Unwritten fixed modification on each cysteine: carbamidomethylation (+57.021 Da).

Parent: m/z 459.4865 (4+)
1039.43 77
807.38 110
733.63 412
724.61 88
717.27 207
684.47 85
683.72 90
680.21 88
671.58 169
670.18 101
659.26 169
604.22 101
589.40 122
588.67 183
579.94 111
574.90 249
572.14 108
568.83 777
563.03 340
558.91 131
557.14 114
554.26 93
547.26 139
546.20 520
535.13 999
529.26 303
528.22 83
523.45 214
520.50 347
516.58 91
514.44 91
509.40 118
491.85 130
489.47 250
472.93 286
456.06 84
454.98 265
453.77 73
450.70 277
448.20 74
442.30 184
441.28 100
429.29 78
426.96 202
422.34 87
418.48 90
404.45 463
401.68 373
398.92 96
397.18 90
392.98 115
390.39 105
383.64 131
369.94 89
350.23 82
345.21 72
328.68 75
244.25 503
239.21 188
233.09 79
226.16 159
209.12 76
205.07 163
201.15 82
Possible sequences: {"MTHVLRGEDHISNTPK": 0.99}
Modified residues: none
Chemical formula: C77H127N25O25S
Intensity explained: 46%
Bonds covered: 9 of 15
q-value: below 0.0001
Species: Bacillus subtilis
Interpreted peaks: 205.07 a2, 226.16 y2-H2O or b4-H2O^2, 233.09 b2, 244.25 y2, 345.21 y3, 369.94 b3 or b6^2, 454.98 parent-H2O^4, 489.47 y13^3, 520.50 b9^2 or y9^2, 528.22 y5-H2O, 535.13 y14^3, 546.20 y5, 547.26 y5 13C, 568.83 y15^3, 579.94 b10-H2O^2, 588.67 b10^2, 659.26 y6, 683.72 y12^2, 733.63 y13^2, 1039.43 b9

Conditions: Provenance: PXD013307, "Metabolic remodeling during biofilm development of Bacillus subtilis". Sample from Bacillus subtilis subsp. subtilis NCIB 3610 = ATCC 6051 = DSM 10. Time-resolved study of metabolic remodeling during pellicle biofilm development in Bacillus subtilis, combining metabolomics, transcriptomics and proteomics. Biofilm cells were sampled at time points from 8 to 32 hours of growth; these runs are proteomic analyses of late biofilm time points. Sample details: strain: NCIB 3610; material: pellicle biofilm cells; time: 28 h. Protease for the digest: trypsin. The data were collected using HCD fragmentation. Low-resolution MS/MS; allow 0.5 m/z on fragment masses.